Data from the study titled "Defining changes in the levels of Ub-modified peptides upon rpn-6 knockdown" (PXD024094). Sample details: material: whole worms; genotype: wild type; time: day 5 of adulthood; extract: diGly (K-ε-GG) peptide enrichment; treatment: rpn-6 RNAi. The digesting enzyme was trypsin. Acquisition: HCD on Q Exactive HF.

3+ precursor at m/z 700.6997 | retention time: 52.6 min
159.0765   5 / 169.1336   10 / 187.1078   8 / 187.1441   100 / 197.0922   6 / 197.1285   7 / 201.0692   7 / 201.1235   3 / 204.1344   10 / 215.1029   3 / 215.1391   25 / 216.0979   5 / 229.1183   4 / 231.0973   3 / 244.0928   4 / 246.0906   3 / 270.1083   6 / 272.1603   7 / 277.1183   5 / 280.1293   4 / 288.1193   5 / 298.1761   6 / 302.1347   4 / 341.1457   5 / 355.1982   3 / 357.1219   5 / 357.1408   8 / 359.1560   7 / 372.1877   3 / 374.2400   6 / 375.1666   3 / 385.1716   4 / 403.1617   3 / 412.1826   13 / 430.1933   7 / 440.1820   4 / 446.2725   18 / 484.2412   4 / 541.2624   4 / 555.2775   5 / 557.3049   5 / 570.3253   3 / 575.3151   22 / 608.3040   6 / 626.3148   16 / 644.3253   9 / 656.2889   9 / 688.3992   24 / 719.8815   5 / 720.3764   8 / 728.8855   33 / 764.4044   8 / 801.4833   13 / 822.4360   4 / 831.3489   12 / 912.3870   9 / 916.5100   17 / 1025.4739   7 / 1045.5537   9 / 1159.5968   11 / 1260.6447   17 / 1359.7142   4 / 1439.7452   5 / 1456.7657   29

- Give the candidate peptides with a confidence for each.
  TLGTEAAPVTNEDLLEK(gg)GK
How sure: high

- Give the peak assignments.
  204.1344 [y2 +GK], 446.2725 [y3 +K(gg)], 575.3151 [y4 +E], 688.3992 [y5 +L], 801.4833 [y6 +L], 916.5100 [y7 +D], 1045.5537 [y8 +E], 1159.5968 [y9 +N], 1260.6447 [y10 +T], 1359.7142 [y11 +V], 1456.7657 [y12 +P], 728.8855 [y12^2], 764.4044 [y13^2 +A], 215.1391 [b2 +TL], 272.1603 [b3 +G], 644.3253 [b7], 187.1078 [y2-17], 557.3049 [y4-18], 1439.7452 [y12-17], 719.8815 [y12-18^2], 720.3764 [y12-17^2], 197.1285 [b2-18], 355.1982 [b4-18], 484.2412 [b5-18], 555.2775 [b6-18], 626.3148 [b7-18], 822.4360 [b9-18], 187.1441 [a2], 159.0765 [int(GT)], 201.1235 [int(VT)], 216.0979 [int(TN)], 229.1183 [int(DL)], 231.0973 [int(TE)], 244.0928 [int(NE)], 270.1083 [int(GTE-18)], 288.1193 [int(GTE)], 298.1761 [int(PVT)], 302.1347 [int(TEA)], 359.1560 [int(GTEA)], 372.1877 [int(EK(gg))], 541.2624 [int(PVTNE)], 656.2889 [int(PVTNED)]